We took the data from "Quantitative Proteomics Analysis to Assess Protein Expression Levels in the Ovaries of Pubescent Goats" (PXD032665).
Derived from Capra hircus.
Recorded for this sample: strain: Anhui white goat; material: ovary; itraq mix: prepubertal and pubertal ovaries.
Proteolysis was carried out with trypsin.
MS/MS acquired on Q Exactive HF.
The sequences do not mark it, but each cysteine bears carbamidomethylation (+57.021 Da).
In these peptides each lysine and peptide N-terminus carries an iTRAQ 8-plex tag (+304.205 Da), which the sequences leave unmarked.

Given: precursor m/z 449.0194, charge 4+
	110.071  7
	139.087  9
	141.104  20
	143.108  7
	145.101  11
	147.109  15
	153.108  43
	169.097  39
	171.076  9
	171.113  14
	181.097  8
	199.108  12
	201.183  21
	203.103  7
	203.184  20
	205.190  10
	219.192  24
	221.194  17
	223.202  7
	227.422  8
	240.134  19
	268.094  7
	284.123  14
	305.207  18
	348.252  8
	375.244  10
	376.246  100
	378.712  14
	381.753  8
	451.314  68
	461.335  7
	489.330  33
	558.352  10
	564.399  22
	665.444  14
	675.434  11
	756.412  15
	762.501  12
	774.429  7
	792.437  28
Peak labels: 451.31 y1 | 564.40 y2 | 665.44 y3 | 762.50 y4 | 381.75 y4²⁺ | 376.25 b1 | 489.33 b2 | 792.44 b5 | 558.35 b3-H2O | 774.43 b5-H2O | 348.25 a1 | 461.34 a2 | 169.10 int. PA | 171.11 int. PT-CO | 181.10 int. PT-H2O | 199.11 int. PT | 240.13 int. PAA | 284.12 int. DPA
Top hit: ALSTDPAAPTLK
ID confidence: very strong
Modified residues: only the fixed ones
Molecular formula: C66[13C]14H137N19[15N]2O24
Monoisotopic mass: 1792.0556 Da
Error: -3.9 ppm
Matched intensity: 58%
Backbone bonds with an ion: 7 of 11